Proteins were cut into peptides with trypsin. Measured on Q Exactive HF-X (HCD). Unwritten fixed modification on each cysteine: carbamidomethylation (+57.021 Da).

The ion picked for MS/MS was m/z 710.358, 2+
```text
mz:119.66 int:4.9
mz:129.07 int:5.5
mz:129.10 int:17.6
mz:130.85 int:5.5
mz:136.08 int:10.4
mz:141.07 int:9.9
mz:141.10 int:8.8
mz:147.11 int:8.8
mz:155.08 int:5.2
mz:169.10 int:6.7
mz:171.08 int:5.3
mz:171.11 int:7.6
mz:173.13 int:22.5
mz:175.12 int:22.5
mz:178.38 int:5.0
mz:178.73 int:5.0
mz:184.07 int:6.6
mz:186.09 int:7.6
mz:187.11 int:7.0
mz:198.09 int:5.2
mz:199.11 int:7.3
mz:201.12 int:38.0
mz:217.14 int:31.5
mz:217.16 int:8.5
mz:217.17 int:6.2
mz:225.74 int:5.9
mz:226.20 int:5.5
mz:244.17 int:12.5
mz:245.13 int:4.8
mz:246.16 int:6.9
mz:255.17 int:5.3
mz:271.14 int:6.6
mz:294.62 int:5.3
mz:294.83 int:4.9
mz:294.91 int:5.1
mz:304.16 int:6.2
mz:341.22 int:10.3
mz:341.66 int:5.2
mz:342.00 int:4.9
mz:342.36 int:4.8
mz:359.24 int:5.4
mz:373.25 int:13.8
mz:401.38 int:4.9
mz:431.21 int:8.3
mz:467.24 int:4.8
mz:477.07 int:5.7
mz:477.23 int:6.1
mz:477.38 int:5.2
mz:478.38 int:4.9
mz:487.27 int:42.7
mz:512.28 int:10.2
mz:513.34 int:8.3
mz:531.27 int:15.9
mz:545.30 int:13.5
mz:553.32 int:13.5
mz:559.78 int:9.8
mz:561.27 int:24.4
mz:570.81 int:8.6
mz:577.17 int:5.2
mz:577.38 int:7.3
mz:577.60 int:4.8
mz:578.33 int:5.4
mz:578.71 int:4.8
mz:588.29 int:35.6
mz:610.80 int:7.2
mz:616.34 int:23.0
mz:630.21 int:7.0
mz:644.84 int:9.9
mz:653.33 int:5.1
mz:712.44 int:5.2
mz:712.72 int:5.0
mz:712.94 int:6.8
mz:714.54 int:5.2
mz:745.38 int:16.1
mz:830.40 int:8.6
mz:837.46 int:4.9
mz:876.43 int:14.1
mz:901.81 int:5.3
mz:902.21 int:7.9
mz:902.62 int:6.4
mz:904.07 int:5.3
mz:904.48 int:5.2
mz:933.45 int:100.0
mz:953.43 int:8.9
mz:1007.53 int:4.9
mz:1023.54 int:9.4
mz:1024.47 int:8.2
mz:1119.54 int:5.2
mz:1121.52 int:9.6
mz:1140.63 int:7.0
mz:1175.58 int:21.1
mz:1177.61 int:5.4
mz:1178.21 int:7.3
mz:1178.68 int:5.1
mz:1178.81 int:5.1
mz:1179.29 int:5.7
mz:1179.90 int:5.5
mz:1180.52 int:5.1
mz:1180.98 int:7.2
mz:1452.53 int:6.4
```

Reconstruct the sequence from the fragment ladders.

A precursor at m/z 710.358 with charge 2+ means a neutral mass of 1418.701 Da.

y series from the C-terminal end, starting value H2O + H+ (19.018):
y1 175.12: +156.10 = R
y3 373.25: +198.13 = possibly V + V
y5 545.30: +172.05 = a gap consistent with D + G
y6 616.34: +71.04 = A
y7 745.38: +129.04 = E
y8 876.43: +131.05 = M
y9 933.45: +57.02 = G
y? 1175.58: +242.13 = a gap consistent with E + L/I, or K + N
Final y -> MH+: 244.13 = a gap consistent with F + P, or L/I + M

b fragments, read from the N-terminus, starting with one proton (1.007):
b2 245.13: +244.12 = a gap consistent with F + P, or L/I + M
b? 487.27: +242.14 = a gap consistent with E + L/I, or K + N

These singly charged ions give only part of the sequence: (244.12 Da)(242.14 Da)GMEA(172.05 Da)(198.13 Da)R.

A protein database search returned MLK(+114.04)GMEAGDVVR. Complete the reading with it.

244.12 Da is ML, whose residues add up to 244.125.
242.14 Da is K(+114.04), whose residues add up to 242.138.
172.05 Da is GD, whose residues add up to 172.048.
198.13 Da is VV, whose residues add up to 198.137.
Whole peptide: calculated 1418.701 Da, measured 1418.701.

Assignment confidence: high
Peaks accounted for:
933.45  y9
487.27  b3
588.29  y10^2
217.14  a2
616.34  y6
175.12  y1
1175.58  y10
745.38  y7
876.43  y8
373.25  y3
545.30  y5
644.84  y11^2
431.21  internal K(+114.04)GM
245.13  b2